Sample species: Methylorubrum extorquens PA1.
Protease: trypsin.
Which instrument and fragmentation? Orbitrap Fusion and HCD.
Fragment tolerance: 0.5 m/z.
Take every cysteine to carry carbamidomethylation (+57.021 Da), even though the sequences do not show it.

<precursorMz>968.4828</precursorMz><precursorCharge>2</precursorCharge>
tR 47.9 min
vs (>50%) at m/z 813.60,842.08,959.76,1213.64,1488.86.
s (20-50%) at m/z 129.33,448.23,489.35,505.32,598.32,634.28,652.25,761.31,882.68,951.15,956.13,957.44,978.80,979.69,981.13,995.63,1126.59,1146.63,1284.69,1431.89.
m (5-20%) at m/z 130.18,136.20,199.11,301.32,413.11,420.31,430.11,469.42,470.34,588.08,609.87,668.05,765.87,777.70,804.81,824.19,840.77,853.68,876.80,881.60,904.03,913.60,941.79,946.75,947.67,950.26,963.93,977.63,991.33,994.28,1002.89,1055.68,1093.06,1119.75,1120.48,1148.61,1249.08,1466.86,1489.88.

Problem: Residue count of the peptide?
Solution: It contains 19 residues.

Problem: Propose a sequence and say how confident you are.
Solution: GPVGHGFASMLGQVQGHTR, probability 0.99

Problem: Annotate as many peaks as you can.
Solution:
420.31	a5
448.23	b5
470.34	y4
505.32	b6
598.32	y5
634.28	b7-H2O
652.25	b7
813.60	y15²⁺
842.08	y16²⁺
881.60	b18²⁺
882.68	y8 or y17-H2O²⁺
959.76	prec-H2O²⁺
995.63	y9
1126.59	y10
1213.64	y11
1284.69	y12
1431.89	y13
1466.86	b15
1488.86	y14
1489.88	y14 iso1

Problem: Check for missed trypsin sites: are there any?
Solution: Zero.

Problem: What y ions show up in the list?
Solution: y4, y5, y9, y10, y11, y12, y13, y14, y15 and y16.